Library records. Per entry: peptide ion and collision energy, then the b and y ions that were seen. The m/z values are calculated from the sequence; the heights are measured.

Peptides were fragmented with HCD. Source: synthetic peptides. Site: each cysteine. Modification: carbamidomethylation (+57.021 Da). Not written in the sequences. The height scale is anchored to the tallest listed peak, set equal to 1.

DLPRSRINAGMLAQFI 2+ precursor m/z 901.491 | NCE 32
    843.977 1.00 = y15^2+
    787.435 0.22 = y14^2+
    762.409 0.12 = b14^2+
    835.943 0.07 = b15^2+
    279.170 0.06 = y2
    698.380 0.05 = b13^2+
    662.861 0.03 = b12^2+
    132.102 0.02 = y1
    606.319 0.02 = b11^2+
    482.272 0.02 = b4
    407.229 0.01 = y3
    779.412 0.01 = y7
    540.799 0.01 = b10^2+
    229.118 0.01 = b2
    1320.709 0.01 = y12
    591.350 0.01 = y5
    725.405 0.01 = b6
    478.266 0.01 = y4
    952.532 0.01 = b8
    722.391 0.01 = y6
    838.489 0.01 = b7
    476.770 0.01 = b8^2+
    512.288 0.01 = b9^2+

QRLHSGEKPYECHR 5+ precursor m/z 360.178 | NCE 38
    175.119 1.00 = y1
    764.314 0.79 = y5
    601.251 0.69 = y4
    472.209 0.60 = y3
    312.178 0.55 = y2
    285.167 0.35 = b2
    861.367 0.31 = y6
    431.187 0.18 = y6^2+
    287.794 0.16 = y6^3+
    535.310 0.15 = b4
    340.185 0.14 = b6^2+

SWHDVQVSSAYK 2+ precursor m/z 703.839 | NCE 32
    567.283 1.00 = y10^2+
    996.500 0.47 = y9
    147.113 0.31 = y1
    310.176 0.26 = y2
    411.178 0.24 = b3
    1133.559 0.23 = y10
    881.473 0.23 = y8
    526.204 0.20 = b4
    555.277 0.18 = y5
    782.404 0.16 = y7
    654.346 0.13 = y6
    625.273 0.12 = b5
    753.331 0.11 = b6
    468.245 0.11 = y4
    852.400 0.09 = b7
    274.119 0.08 = b2
    660.323 0.06 = y11^2+
    1097.501 0.06 = b10
    381.213 0.06 = y3
    1260.564 0.05 = b11
    426.704 0.03 = b7^2+
    1026.464 0.03 = b9

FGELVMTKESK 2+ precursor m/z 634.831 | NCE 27
    723.371 1.00 = y6
    822.439 0.81 = y7
    334.140 0.69 = b3
    935.523 0.40 = y8
    447.224 0.35 = b4
    234.145 0.34 = y2
    561.297 0.34 = y10^2+
    205.097 0.29 = b2
    592.330 0.27 = y5
    1035.518 0.22 = b9
    546.292 0.20 = b5
    532.786 0.15 = y9^2+
    1121.587 0.13 = y10
    147.113 0.12 = y1
    491.282 0.11 = y4
    468.265 0.11 = y8^2+
    1064.566 0.09 = y9
    363.187 0.08 = y3
    677.333 0.06 = b6
    906.475 0.02 = b8

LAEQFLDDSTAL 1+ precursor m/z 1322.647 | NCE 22
    1191.553 1.00 = b11
    1120.516 0.60 = b10
    1019.468 0.49 = b9
    932.436 0.41 = b8
    817.409 0.37 = b7
    702.382 0.36 = b6
    589.298 0.22 = b5
    881.425 0.21 = y8
    734.357 0.14 = y7
    1138.526 0.12 = y10
    1009.484 0.09 = y9

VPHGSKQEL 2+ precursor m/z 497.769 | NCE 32
    399.709 1.00 = y7^2+
    448.235 0.54 = y8^2+
    798.410 0.28 = y7
    661.352 0.25 = y6
    197.128 0.11 = b2
    132.102 0.06 = y1
    432.222 0.06 = b8^2+
    895.463 0.05 = y8
    367.701 0.05 = b7^2+
    604.330 0.04 = y5
    606.336 0.04 = b6
    334.187 0.04 = b3
    389.203 0.03 = y3
    734.394 0.03 = b7
    261.145 0.02 = y2
    517.298 0.02 = y4
    863.437 0.02 = b8
    478.241 0.01 = b5

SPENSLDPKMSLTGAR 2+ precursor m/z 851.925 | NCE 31
    960.530 1.00 = y9
    743.321 0.29 = b7
    1075.556 0.20 = y10
    1188.641 0.06 = y11
    735.382 0.05 = y7
    1389.715 0.05 = y13
    480.768 0.05 = y9^2+
    428.178 0.05 = b4
    185.092 0.05 = b2
    808.409 0.05 = y15^2+
    515.210 0.04 = b5
    175.119 0.03 = y1

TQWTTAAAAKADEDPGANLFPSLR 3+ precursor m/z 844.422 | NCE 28
    230.114 1.00 = b2
    1151.577 0.64 = y22^2+
    1071.595 0.62 = y10
    472.288 0.50 = y4
    1058.537 0.45 = y21^2+
    536.301 0.44 = y10^2+
    619.356 0.43 = y5
    974.542 0.33 = y9
    1008.013 0.28 = y20^2+
    921.971 0.27 = y18^2+
    957.489 0.25 = y19^2+
    846.483 0.23 = y7
    416.193 0.22 = b3
    886.452 0.16 = y17^2+
    732.440 0.16 = y6
    1460.665 0.14 = b14
    850.934 0.10 = y16^2+
    843.392 0.10 = b17^2+
    1501.728 0.09 = y14
    175.119 0.09 = y1
    1186.621 0.08 = y11
    815.415 0.08 = y15^2+
    517.241 0.08 = b4
    1430.691 0.06 = y13
    917.520 0.06 = y8
    689.325 0.05 = b6
    1101.569 0.05 = b11
    1315.664 0.04 = y12
    956.955 0.04 = b19^2+
    730.836 0.04 = b14^2+
    1629.823 0.04 = y15
    760.362 0.04 = b7
    673.323 0.03 = b13^2+
    593.814 0.02 = y11^2+

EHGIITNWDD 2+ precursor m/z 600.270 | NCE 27
    249.072 1.00 = y2
    134.045 0.76 = y1
    765.389 0.76 = b7
    550.298 0.64 = b5
    437.214 0.61 = b4
    951.468 0.41 = b8
    435.151 0.25 = y3
    651.346 0.24 = b6
    533.751 0.18 = b9^2+
    324.130 0.14 = b3